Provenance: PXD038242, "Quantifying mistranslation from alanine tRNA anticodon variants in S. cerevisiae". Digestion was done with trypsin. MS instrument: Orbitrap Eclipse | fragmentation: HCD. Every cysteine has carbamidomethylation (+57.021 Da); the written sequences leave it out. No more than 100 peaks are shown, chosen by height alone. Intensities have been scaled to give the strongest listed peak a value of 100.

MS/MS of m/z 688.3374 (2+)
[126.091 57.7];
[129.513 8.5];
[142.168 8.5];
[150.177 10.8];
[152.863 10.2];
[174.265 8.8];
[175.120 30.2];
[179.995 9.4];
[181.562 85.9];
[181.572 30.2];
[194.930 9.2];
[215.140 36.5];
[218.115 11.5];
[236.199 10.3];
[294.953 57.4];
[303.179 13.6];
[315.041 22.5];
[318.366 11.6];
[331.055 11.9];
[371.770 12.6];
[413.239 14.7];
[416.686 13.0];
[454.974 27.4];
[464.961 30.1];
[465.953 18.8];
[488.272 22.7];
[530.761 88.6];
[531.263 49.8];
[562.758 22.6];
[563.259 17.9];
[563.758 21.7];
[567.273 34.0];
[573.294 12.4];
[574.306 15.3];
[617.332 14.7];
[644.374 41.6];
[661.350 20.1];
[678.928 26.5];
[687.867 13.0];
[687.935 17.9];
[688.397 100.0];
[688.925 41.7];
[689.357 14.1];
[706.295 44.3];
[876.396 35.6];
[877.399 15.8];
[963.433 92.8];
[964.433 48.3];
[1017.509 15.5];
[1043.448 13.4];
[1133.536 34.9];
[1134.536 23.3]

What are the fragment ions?
175.120  y(1)
303.179  y(2)
706.295  y(5)
876.396  y(6)
963.433  y(7)
1133.536  y(8)
567.273  y(8)++
413.239  b(3)
215.140  a(2)
126.091  imm K(ac)-NH3
877.399  y(6) isotope
964.433  y(7) isotope
1134.536  y(8) isotope

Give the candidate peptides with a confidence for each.
LEK[Acetyl]SK[Acetyl]NECQR (strong)

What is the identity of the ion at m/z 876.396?
The identity of the m/z 876.396 peak is y(6): the last 6 residues (KNECQR), charge 1+.

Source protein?
Protein MLP2 (MLP2, P40457), residues 326 to 335.

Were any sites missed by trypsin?
No.